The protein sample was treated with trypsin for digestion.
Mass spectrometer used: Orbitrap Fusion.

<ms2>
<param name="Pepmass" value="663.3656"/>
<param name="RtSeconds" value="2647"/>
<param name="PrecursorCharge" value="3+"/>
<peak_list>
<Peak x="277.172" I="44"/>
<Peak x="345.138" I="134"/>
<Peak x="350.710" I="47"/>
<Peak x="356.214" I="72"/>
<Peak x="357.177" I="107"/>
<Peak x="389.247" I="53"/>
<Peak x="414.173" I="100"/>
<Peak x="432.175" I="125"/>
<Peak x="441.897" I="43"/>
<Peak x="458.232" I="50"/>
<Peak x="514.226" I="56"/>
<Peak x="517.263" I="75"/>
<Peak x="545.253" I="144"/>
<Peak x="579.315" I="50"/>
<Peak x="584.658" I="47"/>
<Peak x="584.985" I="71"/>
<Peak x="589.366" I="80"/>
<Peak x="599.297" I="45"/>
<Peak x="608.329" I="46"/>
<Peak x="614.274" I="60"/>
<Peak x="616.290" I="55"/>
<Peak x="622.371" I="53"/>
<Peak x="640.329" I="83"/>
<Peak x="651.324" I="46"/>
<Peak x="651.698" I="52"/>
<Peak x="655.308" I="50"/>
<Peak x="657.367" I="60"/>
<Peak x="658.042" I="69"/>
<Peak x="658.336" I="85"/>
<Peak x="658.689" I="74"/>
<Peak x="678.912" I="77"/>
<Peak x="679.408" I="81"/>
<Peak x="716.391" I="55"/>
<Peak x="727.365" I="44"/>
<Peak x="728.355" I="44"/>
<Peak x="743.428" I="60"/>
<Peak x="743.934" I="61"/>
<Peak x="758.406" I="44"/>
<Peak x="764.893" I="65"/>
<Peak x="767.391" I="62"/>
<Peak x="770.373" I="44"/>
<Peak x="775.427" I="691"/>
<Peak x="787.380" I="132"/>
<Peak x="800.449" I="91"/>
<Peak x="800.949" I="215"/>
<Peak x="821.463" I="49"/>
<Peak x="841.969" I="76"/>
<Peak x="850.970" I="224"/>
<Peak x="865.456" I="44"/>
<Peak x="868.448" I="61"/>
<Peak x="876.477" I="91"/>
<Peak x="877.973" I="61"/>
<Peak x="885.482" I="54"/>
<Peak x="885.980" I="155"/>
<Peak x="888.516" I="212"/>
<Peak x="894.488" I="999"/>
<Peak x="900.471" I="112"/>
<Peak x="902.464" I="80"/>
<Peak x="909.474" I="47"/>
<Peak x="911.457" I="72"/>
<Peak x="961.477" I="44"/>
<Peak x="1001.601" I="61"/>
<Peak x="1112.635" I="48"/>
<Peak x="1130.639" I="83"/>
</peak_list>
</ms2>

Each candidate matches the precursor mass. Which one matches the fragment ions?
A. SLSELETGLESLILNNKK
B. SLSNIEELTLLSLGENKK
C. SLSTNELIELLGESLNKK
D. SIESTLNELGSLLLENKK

Answer: C

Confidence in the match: firm
Ion assignments: 345.138 is int. TNE; 356.214 is int. ELI; 357.177 is int. NEL; 389.247 is y3; 432.175 is int. STNE; 589.366 is y5; 614.274 is b6-H2O; 622.371 is y11 2+; 657.367 is precursor-H2O 3+; 678.912 is y12 2+; 679.408 is y12 2+ M+1; 727.365 is b7-H2O; 728.355 is b7-NH3; 743.428 is y13 2+; 743.934 is y13 2+ M+1; 758.406 is y7-NH3; 775.427 is y7; 800.449 is y14 2+; 841.969 is y15-H2O 2+; 850.970 is y15 2+; 885.482 is y16-H2O 2+; 885.980 is y16-NH3 2+; 888.516 is y8; 894.488 is y16 2+; 1001.601 is y9; 1112.635 is y10-H2O; 1130.639 is y10